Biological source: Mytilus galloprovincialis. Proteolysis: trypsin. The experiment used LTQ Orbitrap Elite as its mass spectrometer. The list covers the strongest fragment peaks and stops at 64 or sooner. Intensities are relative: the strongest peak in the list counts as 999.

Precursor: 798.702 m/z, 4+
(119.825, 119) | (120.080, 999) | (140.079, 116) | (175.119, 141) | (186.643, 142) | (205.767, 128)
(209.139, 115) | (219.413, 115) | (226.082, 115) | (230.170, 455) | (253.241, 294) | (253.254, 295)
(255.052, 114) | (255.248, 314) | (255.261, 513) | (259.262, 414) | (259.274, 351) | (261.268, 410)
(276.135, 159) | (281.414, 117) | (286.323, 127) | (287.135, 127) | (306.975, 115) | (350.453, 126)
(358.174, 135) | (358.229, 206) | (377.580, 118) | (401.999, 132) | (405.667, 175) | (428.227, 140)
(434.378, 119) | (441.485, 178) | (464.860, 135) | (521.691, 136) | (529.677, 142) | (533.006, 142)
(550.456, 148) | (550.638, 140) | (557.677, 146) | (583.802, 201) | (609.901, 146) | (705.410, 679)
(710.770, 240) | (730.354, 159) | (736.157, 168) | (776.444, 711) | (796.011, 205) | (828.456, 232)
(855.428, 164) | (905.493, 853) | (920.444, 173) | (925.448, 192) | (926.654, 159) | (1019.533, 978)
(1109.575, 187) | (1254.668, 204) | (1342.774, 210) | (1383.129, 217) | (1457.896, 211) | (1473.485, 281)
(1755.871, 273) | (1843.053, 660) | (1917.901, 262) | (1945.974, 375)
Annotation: F immonium at 120.080 | b7 at 1019.533 | b6 at 905.493 | b5 at 776.444 | b4 at 705.410 | tag ion at 230.170 | y8 at 828.456 | b1 at 358.229 | y1 at 175.119 | y2-NH3 at 287.135
Sequence: (tmt)-QLSFAENFALSGAAAVISK(tmt)TAAAPIER (confidence 90%)
Molecular formula: C138[13C]8H237N35[15N]2O42; Theoretical neutral mass: 3190.7756 Da; Bond coverage: 7 of 26; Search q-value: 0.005; Protein match: ADP/ATP translocase (MGAL_10B012675, A0A8B6GV47); Residues: 4-30; Precursor neutral mass: 3190.779 Da